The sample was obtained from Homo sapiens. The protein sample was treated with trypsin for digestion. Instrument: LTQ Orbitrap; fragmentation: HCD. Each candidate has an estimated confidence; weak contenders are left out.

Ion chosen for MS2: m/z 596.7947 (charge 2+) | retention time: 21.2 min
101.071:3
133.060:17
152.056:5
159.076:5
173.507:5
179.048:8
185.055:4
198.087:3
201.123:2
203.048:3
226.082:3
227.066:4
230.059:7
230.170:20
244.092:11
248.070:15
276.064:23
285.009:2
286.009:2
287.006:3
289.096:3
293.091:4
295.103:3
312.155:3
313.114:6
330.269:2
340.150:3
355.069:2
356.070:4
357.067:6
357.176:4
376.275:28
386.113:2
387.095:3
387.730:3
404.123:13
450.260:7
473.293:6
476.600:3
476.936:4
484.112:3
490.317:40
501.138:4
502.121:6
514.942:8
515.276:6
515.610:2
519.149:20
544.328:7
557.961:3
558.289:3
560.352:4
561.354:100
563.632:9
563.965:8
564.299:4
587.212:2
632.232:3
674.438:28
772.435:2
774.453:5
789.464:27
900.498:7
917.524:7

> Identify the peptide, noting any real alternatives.
DC[+57.0215]QDIANK[+229.1629] (firm)

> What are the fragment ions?
101.071 Imm-Q, 230.170 cleaved tag, 244.092 QD internal, 248.070 a2, 276.064 b2, 289.096 C[+57.0215]Q internal, 357.176 QDI internal, 376.275 y1, 386.113 b3-H2O, 387.095 b3-NH3, 404.123 b3, 450.260 y6-H2O++, 473.293 y2-NH3, 490.317 y2, 501.138 b4-H2O, 502.121 b4-NH3, 519.149 b4, 544.328 y3-NH3, 561.354 y3, 632.232 b5, 674.438 y4, 772.435 y5-NH3, 789.464 y5, 900.498 y6-NH3, 917.524 y6

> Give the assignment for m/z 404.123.
m/z 404.123 is labelled b3, which refers to the first 3 residues (DCQ), charge 1+.